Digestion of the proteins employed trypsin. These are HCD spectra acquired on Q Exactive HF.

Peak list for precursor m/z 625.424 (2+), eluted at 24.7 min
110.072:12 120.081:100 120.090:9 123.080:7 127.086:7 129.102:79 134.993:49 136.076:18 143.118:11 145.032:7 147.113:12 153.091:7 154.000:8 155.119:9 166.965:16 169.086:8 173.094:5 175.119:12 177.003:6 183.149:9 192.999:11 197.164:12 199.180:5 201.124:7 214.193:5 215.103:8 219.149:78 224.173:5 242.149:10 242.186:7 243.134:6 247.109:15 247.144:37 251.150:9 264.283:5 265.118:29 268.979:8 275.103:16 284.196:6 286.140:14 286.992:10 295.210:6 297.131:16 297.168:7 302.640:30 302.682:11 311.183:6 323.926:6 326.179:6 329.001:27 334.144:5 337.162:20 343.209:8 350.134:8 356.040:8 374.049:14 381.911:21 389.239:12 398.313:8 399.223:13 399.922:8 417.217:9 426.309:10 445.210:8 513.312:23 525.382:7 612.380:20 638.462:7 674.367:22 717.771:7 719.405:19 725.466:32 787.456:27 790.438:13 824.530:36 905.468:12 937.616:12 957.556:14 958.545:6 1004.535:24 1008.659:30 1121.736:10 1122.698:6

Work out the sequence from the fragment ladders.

The neutral mass calculated from the precursor m/z 625.424 and charge 2+ is 1248.833 Da.

y ions: C-terminus first, starting mass water plus a proton (19.018):
y1 175.119: +156.101 = R
y3 343.209: +168.090 = a gap (could be A + P, in either order)
y5 513.312: +170.103 = a gap (could be A + V, or G + L/I, in either order)
y6 612.380: +99.068 = V
y7 725.466: +113.086 = L/I
y8 824.530: +99.064 = V
y9 937.616: +113.086 = L/I
y10 1008.659: +71.043 = A
y11 1121.736: +113.077 = L/I
Spacing between the final y ion and MH+: 128.10 = K

b-ion ladder, read starting at the N-terminus, from a single proton (1.007):
b2 242.186: +241.179 = a gap (could be K + L/I, in either order)
b4 426.309: +184.123 = a gap (could be A + L/I, in either order)
b5 525.382: +99.073 = V
b6 638.462: +113.080 = L/I

The steps fix KLALVLV(170.103 Da)(168.090 Da)R, where a mass stands for residues that they leave open. L is written for L/I.

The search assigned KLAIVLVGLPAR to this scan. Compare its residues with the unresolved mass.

170.103: GL, 170.106 by calculation
168.090: PA, 168.090 by calculation
Calculated mass 1248.828 Da; observed 1248.833 Da.

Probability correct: 99%
Peak assignments: 175.12 y1; 214.19 a2; 224.17 b2-H2O; 242.19 b2; 295.21 b3-H2O; 326.18 y3-NH3; 343.21 y3; 398.31 a4; 426.31 b4; 513.31 y5; 525.38 b5; 612.38 y6; 638.46 b6; 725.47 y7; 824.53 y8; 937.62 y9; 1008.66 y10; 1121.74 y11